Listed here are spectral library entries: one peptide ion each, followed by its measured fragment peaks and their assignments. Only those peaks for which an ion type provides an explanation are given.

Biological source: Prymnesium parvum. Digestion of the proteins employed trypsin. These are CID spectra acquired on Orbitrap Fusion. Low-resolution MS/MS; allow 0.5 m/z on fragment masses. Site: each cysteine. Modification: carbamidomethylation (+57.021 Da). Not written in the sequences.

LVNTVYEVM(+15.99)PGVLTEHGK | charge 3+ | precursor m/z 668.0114
	213.16:7 b2
	327.22:5 b3
	428.24:9 b4
	469.28:6 y9^2+
	509.35:28 b5-H2O
	527.42:29 b5
	542.83:3 y10^2+
	571.24:3 y5
	656.91:6 y12^2+
	684.40:3 y6
	690.33:3 b6
	738.40:100 y13^2+
	787.86:9 y14^2+
	819.39:2 b7
	838.43:11 y15^2+
	886.41:12 y16-H2O^2+
	895.46:48 y16^2+
	937.58:4 y9
	938.57:3 y9 isotope
Match confidence: 99%

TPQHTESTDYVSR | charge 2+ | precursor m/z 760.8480
	262.22:9 y2
	309.27:18 b3-H2O
	361.20:8 y3
	464.16:28 b4
	465.14:7 b4 isotope
	524.34:71 y4
	529.21:14 y9^2+
	622.37:7 y5-NH3
	661.86:16 y11^2+
	694.48:9 b6
	710.34:20 y12^2+
	751.86:74 parent-H2O^2+
	827.34:34 y7
	956.49:34 y8
	997.47:26 b9
	1057.57:100 y9
	1194.59:64 y10
Match confidence: 99%

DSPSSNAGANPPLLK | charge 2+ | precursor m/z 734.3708
	260.15:6 y2
	567.38:100 y5
	633.79:73 y13^2+
	641.29:10 b7-H2O
	659.18:12 b7
	681.43:24 y6
	699.32:10 b8-NH3
	725.78:48 parent-H2O^2+
	726.25:56 parent-NH3^2+
	787.37:10 b9
	809.60:17 y8
	880.49:18 y9
	883.33:11 b10-H2O
	884.26:17 b10-NH3
	901.42:46 b10
	1191.49:6 b13-NH3
Match confidence: 99%

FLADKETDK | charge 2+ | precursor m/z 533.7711
	233.25:47 a2
	261.10:33 b2
	262.16:7 y2
	363.14:10 y3
	447.23:9 b4
	460.24:12 y8^2+
	474.21:4 y4-H2O
	492.24:8 y4
	525.24:50 parent-H2O^2+
	620.35:18 y5
	621.40:6 y5 isotope
	704.42:4 b6
	735.29:12 y6
	736.47:4 y6 isotope
	806.45:100 y7
	807.45:42 y7 isotope
	919.41:5 y8
	920.45:15 b8
	921.49:9 b8 isotope
Match confidence: 99%

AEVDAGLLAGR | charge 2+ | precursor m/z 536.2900
	173.11:35 a2
	175.15:18 y1
	201.10:84 b2
	232.11:82 y2
	300.23:41 b3
	303.20:100 y3
	387.16:11 a4
	415.17:27 b4
	416.21:99 y4
	486.18:69 b5
	515.23:16 a6
	525.18:26 b6-H2O
	527.22:11 parent-H2O^2+
	586.40:84 y6
	656.43:45 b7
	657.42:70 y7
	769.39:17 b8
	772.47:32 y8
	840.48:18 b9
	871.58:25 y9
Match confidence: 99%

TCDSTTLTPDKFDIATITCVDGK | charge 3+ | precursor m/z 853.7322
	578.38:27 y5
	679.33:100 y6
	680.23:26 y6 isotope
	741.84:17 b13^2+
	792.45:31 y7
	793.41:18 y7 isotope
	833.88:12 b15^2+
	840.49:10 y15^2+
	862.39:13 b8-H2O
	893.48:57 y8
	894.47:33 y8 isotope
	941.07:18 b17^2+
	964.51:36 y9
	965.52:21 y9 isotope
	1077.60:15 y10
	1092.54:13 b10 or y20^2+
	1149.54:11 y21^2+
	1179.02:10 b21^2+
	1207.54:9 b22^2+
Match confidence: 99%